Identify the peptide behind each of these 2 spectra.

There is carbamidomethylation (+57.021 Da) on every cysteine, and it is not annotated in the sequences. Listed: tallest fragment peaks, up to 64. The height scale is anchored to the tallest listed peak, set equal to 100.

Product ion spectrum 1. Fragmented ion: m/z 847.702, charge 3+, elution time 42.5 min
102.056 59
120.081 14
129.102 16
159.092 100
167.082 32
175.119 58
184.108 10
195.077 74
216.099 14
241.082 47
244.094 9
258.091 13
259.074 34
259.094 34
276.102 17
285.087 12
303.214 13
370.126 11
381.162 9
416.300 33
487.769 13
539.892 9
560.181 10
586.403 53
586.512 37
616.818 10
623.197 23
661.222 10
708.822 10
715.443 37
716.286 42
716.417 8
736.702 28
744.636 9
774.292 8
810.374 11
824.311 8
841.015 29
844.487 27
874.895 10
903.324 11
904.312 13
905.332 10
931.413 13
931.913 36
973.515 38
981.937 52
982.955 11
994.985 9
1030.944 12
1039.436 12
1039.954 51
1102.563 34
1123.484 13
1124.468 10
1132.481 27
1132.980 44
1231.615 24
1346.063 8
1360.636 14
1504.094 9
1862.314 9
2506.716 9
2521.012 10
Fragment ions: 175.119 (y1); 303.214 (y2); 416.300 (y3); 586.403 (y5); 715.443 (y6); 844.487 (y7); 973.515 (y8); 1102.563 (y9); 1231.615 (y10); 1360.636 (y11); 931.413 (y15^2+); 981.937 (y16^2+); 1039.436 (y17^2+); 1132.481 (y18^2+); 276.102 (b2); 1030.944 (y17-NH3^2+); 1123.484 (y18-H2O^2+); 258.091 (b2-H2O); 259.074 (b2-NH3); 560.181 (b4-NH3); 661.222 (b5-NH3); 774.292 (b6-H2O); 903.324 (b7-H2O); 904.312 (b7-NH3); 841.015 (prec-H2O^3+); 244.094 (int NE); 102.056 (immonium E); 159.092 (immonium W); 931.913 (y15^2+ M+1); 1132.980 (y18^2+ M+1)
Top hit: QM[Oxidation]WDTNEEEEEEEEEGLLKR at M+2 - secure, 99%

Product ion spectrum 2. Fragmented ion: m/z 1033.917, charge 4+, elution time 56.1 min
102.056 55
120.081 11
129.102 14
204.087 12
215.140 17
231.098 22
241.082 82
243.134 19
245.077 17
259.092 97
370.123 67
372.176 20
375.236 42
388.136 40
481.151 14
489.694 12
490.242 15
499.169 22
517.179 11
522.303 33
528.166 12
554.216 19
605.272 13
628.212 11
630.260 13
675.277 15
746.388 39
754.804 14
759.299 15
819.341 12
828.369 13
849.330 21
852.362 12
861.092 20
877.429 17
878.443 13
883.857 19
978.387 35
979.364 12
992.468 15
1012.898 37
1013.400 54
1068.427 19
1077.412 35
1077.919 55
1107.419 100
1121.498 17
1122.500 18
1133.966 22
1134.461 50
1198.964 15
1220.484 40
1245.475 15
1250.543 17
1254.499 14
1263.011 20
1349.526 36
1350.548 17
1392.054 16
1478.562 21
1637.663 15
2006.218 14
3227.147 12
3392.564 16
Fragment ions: 375.236 (y3); 522.303 (y4); 746.388 (y6); 877.429 (y7); 992.468 (y8); 1121.498 (y9); 1250.543 (y10); 1637.663 (y13); 819.341 (y13^2+); 883.857 (y14^2+); 1012.898 (y16^2+); 1077.412 (y17^2+); 1133.966 (y18^2+); 1263.011 (y20^2+); 1392.054 (y22^2+); 490.242 (b4); 605.272 (b5); 849.330 (b7); 978.387 (b8); 489.694 (b8^2+); 1107.419 (b9); 554.216 (b9^2+); 1220.484 (b10); 1349.526 (b11); 675.277 (b11^2+); 1478.562 (b12); 1068.427 (y17-H2O^2+); 1254.499 (y20-NH3^2+); 215.140 (int EL-CO); 231.098 (int EE-CO); 241.082 (int EE-H2O); 243.134 (int EL); 245.077 (int ED); 259.092 (int EE); 370.123 (int EEE-H2O); 372.176 (int EEL); 388.136 (int EEE); 517.179 (int EEEE); 102.056 (immonium E); 120.081 (immonium F); 1013.400 (y16^2+ M+1); 1077.919 (y17^2+ M+1); 1122.500 (y9 M+1); 1134.461 (y18^2+ M+1)
Top hit: GRFEDEDEELEEEEELEEEEEEEEEDMSHFSLR at M+1 - secure, 99%

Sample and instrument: The sample was prepared from Homo sapiens. Digestion enzyme: trypsin. How were the spectra acquired? On Q Exactive, using HCD.